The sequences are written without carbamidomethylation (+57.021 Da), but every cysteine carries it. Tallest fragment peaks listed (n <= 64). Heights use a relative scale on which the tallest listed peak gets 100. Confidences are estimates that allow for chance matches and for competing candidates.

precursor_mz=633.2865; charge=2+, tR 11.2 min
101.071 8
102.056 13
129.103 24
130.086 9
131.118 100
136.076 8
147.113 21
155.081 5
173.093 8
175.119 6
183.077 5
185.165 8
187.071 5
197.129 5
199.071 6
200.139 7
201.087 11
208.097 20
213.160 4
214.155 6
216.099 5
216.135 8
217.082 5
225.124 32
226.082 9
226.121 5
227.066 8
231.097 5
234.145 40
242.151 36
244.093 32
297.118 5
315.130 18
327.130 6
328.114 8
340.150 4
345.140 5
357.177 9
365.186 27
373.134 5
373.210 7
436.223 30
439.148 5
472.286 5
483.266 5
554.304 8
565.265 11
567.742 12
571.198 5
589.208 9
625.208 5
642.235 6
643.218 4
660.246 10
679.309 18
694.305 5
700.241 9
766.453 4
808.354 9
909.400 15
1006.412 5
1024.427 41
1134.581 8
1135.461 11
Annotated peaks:
- 147.113: y1 +K
- 234.145: y2 +S
- 365.186: y3 +M
- 436.223: y4 +A
- 565.265: y5 +E
- 679.309: y6 +N
- 808.354: y7 +E
- 909.400: y8 +T
- 1024.427: y9 +D
- 242.151: b2 +LQ
- 357.177: b3 +D
- 129.103: y1-H2O
- 130.086: y1-NH3
- 216.135: y2-H2O
- 1006.412: y9-H2O
- 1135.461: y10-NH3
- 567.742: y10-H2O^2
- 225.124: b2-NH3
- 340.150: b3-NH3
- 214.155: a2
- 173.093: internal EA-CO
- 183.077: internal EA-H2O
- 199.071: internal DT-H2O
- 201.087: internal EA
- 216.099: internal QD-CO
- 217.082: internal DT
- 231.097: internal TE
- 244.093: internal QD
- 297.118: internal NEA-H2O
- 315.130: internal NEA
- 327.130: internal QDT-H2O
- 345.140: internal QDT
- 373.134: internal ENE
- 101.071: imm. Q
- 102.056: imm. E
Hits:
  LQDTENEAMSK	0.99
PTMs: none | Molecular formula: C50H84N14O22S | Calculated mass: 1264.5605 Da | Precursor error: -1.6 ppm | Explained intensity: 63% | Source protein: Formin like 2 (FMNL2, A0ABI7XUX3) | Residues whose order the peaks leave open: L1-Q2

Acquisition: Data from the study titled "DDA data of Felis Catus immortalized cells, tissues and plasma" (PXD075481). Taxonomy: Felis catus. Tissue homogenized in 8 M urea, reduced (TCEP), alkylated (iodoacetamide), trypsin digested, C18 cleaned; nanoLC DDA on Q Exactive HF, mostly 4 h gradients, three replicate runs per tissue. Sample conditions: material: brain tissue; health: healthy. Cleaved with trypsin. Instrument and fragmentation method: Q Exactive HF, HCD.